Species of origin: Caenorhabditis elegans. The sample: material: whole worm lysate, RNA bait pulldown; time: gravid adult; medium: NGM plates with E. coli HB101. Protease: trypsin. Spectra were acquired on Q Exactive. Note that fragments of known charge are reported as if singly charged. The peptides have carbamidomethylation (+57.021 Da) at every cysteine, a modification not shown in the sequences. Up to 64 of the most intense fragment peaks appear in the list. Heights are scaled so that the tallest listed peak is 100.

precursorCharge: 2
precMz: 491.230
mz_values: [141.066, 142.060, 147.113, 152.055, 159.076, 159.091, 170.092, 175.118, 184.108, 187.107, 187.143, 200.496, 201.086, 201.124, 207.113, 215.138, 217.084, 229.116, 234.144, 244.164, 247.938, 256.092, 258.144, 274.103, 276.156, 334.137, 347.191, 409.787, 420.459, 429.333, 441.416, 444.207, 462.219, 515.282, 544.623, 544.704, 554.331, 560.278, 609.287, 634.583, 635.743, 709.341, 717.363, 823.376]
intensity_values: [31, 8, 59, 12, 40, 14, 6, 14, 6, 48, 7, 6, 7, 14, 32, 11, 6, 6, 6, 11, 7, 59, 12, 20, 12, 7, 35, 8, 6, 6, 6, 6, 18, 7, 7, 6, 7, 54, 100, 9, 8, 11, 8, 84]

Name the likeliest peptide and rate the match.
GTDVFDAEK
Estimated confidence: 99%

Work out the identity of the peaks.
147.113 -> y1 | 276.156 -> y2 | 347.191 -> y3 | 462.219 -> y4 | 609.287 -> y5 | 823.376 -> y7 | 159.076 -> b2 | 274.103 -> b3 | 258.144 -> y2-H2O | 444.207 -> y4-H2O | 141.066 -> b2-H2O | 256.092 -> b3-H2O | 201.086 -> AE internal | 217.084 -> TD internal | 334.137 -> FDA internal